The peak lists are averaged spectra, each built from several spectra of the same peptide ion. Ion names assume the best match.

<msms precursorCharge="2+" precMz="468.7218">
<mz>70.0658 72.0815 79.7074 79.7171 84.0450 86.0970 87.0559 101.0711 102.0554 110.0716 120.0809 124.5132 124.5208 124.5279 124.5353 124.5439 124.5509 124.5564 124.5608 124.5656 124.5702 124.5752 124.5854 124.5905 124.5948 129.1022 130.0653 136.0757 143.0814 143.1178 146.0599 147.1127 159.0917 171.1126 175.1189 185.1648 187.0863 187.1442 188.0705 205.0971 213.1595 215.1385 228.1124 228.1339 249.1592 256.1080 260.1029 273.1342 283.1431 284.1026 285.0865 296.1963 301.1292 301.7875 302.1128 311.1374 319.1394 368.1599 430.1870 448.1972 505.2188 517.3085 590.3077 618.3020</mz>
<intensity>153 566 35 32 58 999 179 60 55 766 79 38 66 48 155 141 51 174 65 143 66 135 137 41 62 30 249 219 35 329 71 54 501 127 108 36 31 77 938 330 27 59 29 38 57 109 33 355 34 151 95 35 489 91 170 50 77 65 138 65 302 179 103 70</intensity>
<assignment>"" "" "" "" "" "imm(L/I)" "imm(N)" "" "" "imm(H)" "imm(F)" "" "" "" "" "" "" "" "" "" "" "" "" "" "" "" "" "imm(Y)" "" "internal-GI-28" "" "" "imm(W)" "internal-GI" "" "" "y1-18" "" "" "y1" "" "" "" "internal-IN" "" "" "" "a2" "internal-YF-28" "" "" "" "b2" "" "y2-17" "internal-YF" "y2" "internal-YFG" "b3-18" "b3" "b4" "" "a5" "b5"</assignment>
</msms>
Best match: HYFGINW, confident
Molecular formula: C47H57N11O10
Theoretical neutral mass: 935.4290 Da
Bonds covered: 5 of 6
Protein: Proline--tRNA ligase (proS, P16659)
Species: Escherichia coli

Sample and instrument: Species sampled: Escherichia coli. Fragmentation = HCD.